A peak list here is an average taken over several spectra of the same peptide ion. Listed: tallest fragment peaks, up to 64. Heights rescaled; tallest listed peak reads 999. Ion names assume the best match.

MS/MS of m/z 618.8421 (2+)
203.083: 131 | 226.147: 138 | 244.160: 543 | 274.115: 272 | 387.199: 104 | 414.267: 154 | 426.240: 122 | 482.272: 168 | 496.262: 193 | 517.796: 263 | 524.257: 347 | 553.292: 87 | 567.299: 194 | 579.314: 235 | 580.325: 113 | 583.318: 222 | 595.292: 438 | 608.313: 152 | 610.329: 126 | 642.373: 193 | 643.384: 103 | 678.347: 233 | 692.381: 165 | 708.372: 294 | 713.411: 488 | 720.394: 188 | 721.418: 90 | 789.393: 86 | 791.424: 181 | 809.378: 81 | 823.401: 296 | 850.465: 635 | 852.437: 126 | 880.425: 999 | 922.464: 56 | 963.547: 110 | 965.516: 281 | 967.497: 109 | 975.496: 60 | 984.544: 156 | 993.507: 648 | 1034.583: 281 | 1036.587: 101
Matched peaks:
mz,ion
244.16,y_2 +PK
414.27,y_4 +GI
642.37,y_6 +ID
713.41,y_7 +A
850.47,y_8 +H
963.55,y_9 +L
482.27,y_9^2+
1034.58,y_10 +A
517.80,y_10^2+
583.32,y_11^2+ +M
203.08,b_2 +AM
274.12,b_3 +A
387.20,b_4 +L
524.26,b_5 +H
595.29,b_6 +A
708.37,b_7 +I
823.40,b_8 +D
880.43,b_9 +G
993.51,b_10 +I
226.15,y_2-H2O
975.50,b_10-H2O
496.26,a_5
567.30,a_6
852.44,a_9
965.52,a_10
610.33,p-NH3^2+
643.38,y_6 M+1
Ranked matches:
* AMALHAIDGIPK - 0.99
PTMs: none
Intensity explained: 78%
Bond coverage: 10 of 11
Order taken from the database: P11-K12

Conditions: Biological source: Zea mays. MS2 fragmentation method: CID.